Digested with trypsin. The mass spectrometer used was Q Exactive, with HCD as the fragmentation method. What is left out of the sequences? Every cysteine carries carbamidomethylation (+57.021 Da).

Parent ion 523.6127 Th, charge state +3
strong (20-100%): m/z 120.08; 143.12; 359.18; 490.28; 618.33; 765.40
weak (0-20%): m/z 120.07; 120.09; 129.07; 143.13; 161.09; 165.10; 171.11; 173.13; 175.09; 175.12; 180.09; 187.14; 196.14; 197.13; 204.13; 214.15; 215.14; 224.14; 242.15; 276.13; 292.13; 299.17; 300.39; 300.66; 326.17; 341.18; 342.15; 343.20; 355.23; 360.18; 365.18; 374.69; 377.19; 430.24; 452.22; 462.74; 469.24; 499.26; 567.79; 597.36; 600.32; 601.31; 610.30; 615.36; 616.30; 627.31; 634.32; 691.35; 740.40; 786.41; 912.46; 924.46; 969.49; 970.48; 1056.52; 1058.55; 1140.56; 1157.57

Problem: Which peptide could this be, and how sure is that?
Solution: GIQITSGFFQIW(+15.99)R
P(correct): 0.90

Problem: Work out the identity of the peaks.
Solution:
mz,ion
175.12,y(1)
377.19,y(2)
490.28,y(3)
618.33,y(4)
765.40,y(5)
912.46,y(6)
969.49,y(7)
1056.52,y(8)
1157.57,y(9)
171.11,b(2)
299.17,b(3)
359.18,y(2)-18
600.32,y(4)-18
601.31,y(4)-17
374.69,y(5)-17^2
1140.56,y(9)-17
627.31,y(10)-17^2
691.35,y(11)-17^2
786.41,b(8)-18
143.12,a(2)
187.14,int(IT-28)
197.13,int(IT-18)
214.15,int(IQ-28)
215.14,int(IT)
242.15,int(IQ)
276.13,int(FQ)
292.13,int(SGF)
343.20,int(QIT)
355.23,int(IQI)
120.08,F immonium

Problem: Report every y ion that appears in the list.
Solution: y1, y2, y3, y4, y5, y6, y7, y8 and y9.

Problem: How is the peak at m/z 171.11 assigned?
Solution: m/z 171.11 is due to b(2), that is, the first 2 residues (GI), charge 1+.

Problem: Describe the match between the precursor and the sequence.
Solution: Using the theoretical m/z of 523.6122, one obtains an error of +1.0 ppm.

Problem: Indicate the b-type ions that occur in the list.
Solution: b2 and b3.